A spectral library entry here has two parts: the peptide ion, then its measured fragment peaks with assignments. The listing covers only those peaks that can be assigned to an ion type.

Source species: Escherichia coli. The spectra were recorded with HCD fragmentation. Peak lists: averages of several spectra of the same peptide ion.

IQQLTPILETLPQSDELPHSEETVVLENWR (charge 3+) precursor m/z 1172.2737
242.150 87 b2
257.125 24 int QQ
324.229 12 int PIL
325.188 31 int QLT-H2O
343.198 26 int QLT
353.183 16 b3-NH3
370.209 78 b3
471.257 14 int QQLT
475.241 17 y3
483.294 23 b4
566.331 26 b5-H2O
567.327 11 b5-NH3
584.336 28 b5
604.282 17 y4
717.367 26 y5
798.397 16 y13 2+
816.438 27 y6
1016.552 12 y8
1133.049 79 y19 2+
1145.597 14 y9
1189.595 16 y20 2+
1240.121 14 y21 2+
1274.653 11 y10
1304.629 15 y22 2+
1361.179 13 y23 2+
1361.679 59 y11
1457.735 24 y25-NH3 2+
1466.248 78 y25 2+
1516.766 30 y26 2+
1595.786 100 y13
1708.860 15 y14
1837.906 14 y15
2265.100 55 y19
Reliability: almost certain

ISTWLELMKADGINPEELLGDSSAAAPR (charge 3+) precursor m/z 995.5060
227.105 13 int PE
228.136 5 int IN
272.173 10 y2
343.211 6 y3
356.147 22 int PEE
469.234 8 int PEEL
470.244 5 b4-H2O
572.321 7 y6
659.351 26 y7
706.861 6 y14 2+
712.366 6 b6-H2O
774.379 19 y8
813.394 6 y9-H2O
831.402 100 y9
944.486 37 y10
955.482 5 b17-H2O 2+
974.509 6 b8
1057.572 15 y11
1186.614 12 y12
1288.668 7 b11
1412.719 13 y14
1458.772 7 b13
1459.770 8 b13 iso1
1555.797 5 b14-NH3
1572.823 17 b14
Reliability: almost certain

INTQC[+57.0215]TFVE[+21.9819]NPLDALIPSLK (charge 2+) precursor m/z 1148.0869
101.071 6 imm. Q
120.081 11 imm. F
129.102 22 y1-H2O
130.086 13 y1-NH3
147.113 31 y1
157.097 8 int PS-CO
167.082 19 int PS-H2O
173.129 5 int SL-CO
183.113 6 int SL-H2O
185.092 28 int PS
200.140 5 a2
201.124 6 int SL
211.108 5 b2-NH3
216.098 7 int NT
228.134 27 b2
230.114 8 int TQ
242.187 6 y2-H2O
260.197 35 y2
311.172 6 b3-H2O
326.172 19 int PLD
329.183 11 b3
347.229 25 y3
397.208 6 int PLDA
426.272 10 y4-H2O
444.282 100 y4
557.366 7 y5
1098.457 10 b9-NH3
1115.483 10 b9
1201.539 5 a10
1229.524 19 b10
1331.725 7 y12
1430.793 6 y13
1554.688 35 b13
1577.864 7 y14
1625.731 9 b14
1678.917 6 y15
1710.813 18 a15
1738.813 11 b15
1838.938 6 y16
Reliability: almost certain